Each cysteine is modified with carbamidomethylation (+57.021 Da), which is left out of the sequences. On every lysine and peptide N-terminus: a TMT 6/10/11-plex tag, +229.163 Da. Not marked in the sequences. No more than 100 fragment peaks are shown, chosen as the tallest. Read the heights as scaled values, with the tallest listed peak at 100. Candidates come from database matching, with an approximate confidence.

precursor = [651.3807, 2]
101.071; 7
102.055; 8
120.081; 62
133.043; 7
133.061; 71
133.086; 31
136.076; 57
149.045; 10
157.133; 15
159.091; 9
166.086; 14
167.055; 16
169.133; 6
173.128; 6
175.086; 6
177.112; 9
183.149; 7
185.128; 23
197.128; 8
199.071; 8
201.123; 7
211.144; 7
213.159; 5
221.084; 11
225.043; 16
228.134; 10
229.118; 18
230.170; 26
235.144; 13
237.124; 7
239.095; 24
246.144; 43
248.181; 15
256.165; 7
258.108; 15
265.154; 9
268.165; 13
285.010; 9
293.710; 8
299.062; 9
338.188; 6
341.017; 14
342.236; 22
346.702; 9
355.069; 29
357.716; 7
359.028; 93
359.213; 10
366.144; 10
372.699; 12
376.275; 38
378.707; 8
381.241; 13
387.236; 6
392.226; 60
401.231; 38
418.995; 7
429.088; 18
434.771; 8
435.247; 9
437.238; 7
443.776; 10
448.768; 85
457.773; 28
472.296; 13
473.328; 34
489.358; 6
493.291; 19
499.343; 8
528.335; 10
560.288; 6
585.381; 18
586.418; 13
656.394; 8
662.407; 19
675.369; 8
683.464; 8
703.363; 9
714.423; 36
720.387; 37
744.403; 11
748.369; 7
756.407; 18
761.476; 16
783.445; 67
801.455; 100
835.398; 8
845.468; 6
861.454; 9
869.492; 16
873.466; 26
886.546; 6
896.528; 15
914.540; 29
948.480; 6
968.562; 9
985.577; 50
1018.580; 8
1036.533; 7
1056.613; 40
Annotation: imm E (102.055) | y1 (133.061) | y2-H2O (228.134) | y2-NH3 (229.118) | cleaved tag (230.170) | y2 (246.144) | internal IAA (256.165) | b1 (359.213) | b2 (472.296) | b3 (585.381) | b4 (714.423) | b5-H2O (783.445) | b5 (801.455) | a6 (886.546) | b6-H2O (896.528) | b6 (914.540) | b7 (985.577) | b8 (1056.613)
Best candidate: EILESIAALN
Probability correct: 99%
Modified residues: only the fixed ones
Intensity explained: 30%
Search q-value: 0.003
Taxon: Oceanidesulfovibrio marinus
Precursor neutral mass: 1300.747 Da
Termini: one end was not made by the enzyme

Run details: Species: Oceanidesulfovibrio marinus. The enzyme used for digestion was trypsin. The peptide ions were fragmented by HCD; the mass spectrometer was Q Exactive Plus.